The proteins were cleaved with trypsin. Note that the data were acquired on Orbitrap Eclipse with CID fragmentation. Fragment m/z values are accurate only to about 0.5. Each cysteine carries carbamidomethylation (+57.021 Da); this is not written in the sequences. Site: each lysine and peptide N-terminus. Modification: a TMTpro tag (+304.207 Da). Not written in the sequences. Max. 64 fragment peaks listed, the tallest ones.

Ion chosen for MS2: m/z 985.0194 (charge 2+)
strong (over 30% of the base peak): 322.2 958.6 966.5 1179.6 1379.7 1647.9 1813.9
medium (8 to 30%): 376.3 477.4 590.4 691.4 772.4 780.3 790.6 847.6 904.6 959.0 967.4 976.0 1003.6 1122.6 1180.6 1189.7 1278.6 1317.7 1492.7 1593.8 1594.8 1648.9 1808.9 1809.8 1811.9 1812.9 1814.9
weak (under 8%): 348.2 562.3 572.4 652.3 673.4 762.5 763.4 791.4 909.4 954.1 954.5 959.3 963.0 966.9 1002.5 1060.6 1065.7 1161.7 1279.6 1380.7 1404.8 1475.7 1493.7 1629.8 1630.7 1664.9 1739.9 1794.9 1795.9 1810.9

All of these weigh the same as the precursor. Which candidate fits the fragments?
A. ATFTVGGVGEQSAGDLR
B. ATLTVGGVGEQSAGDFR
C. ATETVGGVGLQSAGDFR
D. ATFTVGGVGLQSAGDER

(B)
Matched b and y ions: 6 for A, 27 for B, 13 for C and 8 for D.

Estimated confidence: 99%
Marked peaks:
1647.9	b15
1179.6	y12
322.2	y2
1379.7	y14
966.5	y9
1593.8	y16
1278.6	y13
691.4	b4
790.6	b5
1492.7	y15
772.4	b5-18
590.4	b3
1189.7	b10
1003.6	b8
780.3	y7
376.3	b1
1122.6	y11
904.6	b7
477.4	b2
1648.9	b15 M+1
976.0	parent-18(2+)
847.6	b6
1317.7	b11
1180.6	y12 M+1
1594.8	y16 M+1
1629.8	b15-18
652.3	y6
1380.7	y14 M+1
673.4	b4-18
1404.8	b12
1794.9	b16
1065.7	y10
909.4	y8
1795.9	b16 M+1
791.4	b5 M+1
572.4	b3-18
1493.7	y15 M+1
1060.6	b9
1161.7	a10
1630.7	b15-18 M+1
348.2	a1
1279.6	y13 M+1